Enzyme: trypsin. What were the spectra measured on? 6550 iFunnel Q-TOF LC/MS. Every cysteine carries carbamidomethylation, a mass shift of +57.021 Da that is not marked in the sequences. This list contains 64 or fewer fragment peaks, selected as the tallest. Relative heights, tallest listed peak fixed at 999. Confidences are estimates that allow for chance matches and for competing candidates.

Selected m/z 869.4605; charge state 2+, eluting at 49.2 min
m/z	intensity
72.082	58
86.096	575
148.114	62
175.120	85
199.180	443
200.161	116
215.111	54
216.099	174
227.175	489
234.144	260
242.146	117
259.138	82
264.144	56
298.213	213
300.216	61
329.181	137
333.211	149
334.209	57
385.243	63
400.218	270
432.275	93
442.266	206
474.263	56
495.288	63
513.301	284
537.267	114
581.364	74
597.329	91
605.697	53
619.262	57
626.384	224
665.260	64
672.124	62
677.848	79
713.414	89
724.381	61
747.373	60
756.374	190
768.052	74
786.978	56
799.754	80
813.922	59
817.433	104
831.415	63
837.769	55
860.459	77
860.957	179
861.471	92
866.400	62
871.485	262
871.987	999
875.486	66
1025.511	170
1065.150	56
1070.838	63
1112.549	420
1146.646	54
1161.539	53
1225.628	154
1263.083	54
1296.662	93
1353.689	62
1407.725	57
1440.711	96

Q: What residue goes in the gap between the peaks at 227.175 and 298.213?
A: Spacing 71.038 -> alanine (A), residue mass 71.037.

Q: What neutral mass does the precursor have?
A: The calculation (m/z − 1.00728) × 2 returns 1736.906 Da.

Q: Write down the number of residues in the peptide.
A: Length: 17 residues.

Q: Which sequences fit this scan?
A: ILASGALSSDVYEVVSK (very strong)

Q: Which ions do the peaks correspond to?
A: [(86.096, "immonium L/I"), (227.175, "b2"), (199.180, "a2"), (1112.549, "y10"), (513.301, "b6"), (234.144, "y2"), (626.384, "b7"), (298.213, "b3"), (442.266, "b5"), (756.374, "y15²⁺"), (860.957, "precursor-NH3²⁺"), (216.099, "internal ASG"), (1025.511, "y9"), (1225.628, "y11"), (333.211, "y3"), (329.181, "internal LASG"), (1440.711, "y14"), (1296.662, "y12"), (432.275, "y4"), (713.414, "b8"), (860.459, "precursor-H2O²⁺"), (495.288, "b6-H2O"), (385.243, "b4"), (1353.689, "y13"), (724.381, "y6"), (747.373, "y15-H2O²⁺"), (72.082, "immonium V")]